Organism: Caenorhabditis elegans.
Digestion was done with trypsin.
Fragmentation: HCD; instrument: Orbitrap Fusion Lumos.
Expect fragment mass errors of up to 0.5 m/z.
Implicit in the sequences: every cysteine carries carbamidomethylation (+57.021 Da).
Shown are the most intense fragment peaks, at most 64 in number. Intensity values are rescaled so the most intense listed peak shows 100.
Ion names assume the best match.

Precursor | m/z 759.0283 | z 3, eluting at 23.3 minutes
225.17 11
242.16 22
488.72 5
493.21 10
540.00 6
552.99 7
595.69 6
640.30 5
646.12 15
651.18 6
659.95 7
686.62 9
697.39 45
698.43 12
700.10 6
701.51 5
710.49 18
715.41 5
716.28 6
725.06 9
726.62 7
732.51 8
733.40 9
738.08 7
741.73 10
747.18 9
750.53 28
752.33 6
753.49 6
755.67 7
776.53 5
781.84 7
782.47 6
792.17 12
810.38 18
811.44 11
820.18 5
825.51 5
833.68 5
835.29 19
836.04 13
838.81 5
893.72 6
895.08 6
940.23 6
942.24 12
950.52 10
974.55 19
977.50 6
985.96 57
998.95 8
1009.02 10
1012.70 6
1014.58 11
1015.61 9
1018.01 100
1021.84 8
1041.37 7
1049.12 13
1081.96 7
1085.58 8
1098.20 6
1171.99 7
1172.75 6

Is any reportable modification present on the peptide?
Yes. Modification list: oxidation on M14.

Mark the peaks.
y4 493.21
y5 +F 640.30
y6 +G 697.39
y7 +I 810.38
y9 +GM[Oxidation] 1014.58
y10 +A 1085.58
y13^2 +ASQ 686.62
y16^2 +NRF 895.08
b2 +LQ 242.16
b13^2 659.95
b14^2 +M[Oxidation] 733.40
b2-NH3 225.17
y6+i 698.43
y7+i 811.44
y9+i 1015.61

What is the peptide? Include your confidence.
LQSGTNRFASQAGM[Oxidation]IGFGTCR
Match confidence: secure
Other possibilities: none in contention

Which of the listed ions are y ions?
y4, y5, y6, y7, y9, y10, y13 and y16.

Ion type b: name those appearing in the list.
b2, b13 and b14.